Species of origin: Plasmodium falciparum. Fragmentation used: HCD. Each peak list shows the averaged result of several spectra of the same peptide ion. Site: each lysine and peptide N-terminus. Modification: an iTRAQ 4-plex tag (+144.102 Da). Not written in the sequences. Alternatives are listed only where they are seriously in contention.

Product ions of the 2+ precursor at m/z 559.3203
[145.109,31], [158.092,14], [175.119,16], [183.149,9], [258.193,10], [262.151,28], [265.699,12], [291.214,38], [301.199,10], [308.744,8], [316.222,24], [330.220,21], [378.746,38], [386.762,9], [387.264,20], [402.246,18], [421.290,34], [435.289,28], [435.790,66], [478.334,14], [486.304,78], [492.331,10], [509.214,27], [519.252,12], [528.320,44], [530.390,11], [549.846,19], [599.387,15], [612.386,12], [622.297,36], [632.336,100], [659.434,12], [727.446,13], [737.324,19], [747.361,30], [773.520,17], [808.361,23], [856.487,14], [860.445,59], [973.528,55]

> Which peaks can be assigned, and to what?
175.12	y1+
262.15	y2+
519.25	y4+
632.34	y5+
747.36	y6+
860.45	y7+
258.19	b1+
486.30	b3+
599.39	b4+
727.45	b5+
856.49	b6+
158.09	y1-NH3+
145.11	cleaved tag

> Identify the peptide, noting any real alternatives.
LLDLQESR
Certainty: confident
Lower-ranked matches: none close

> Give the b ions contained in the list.
b1, b3, b4, b5 and b6.

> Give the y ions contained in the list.
y1, y2, y4, y5, y6 and y7.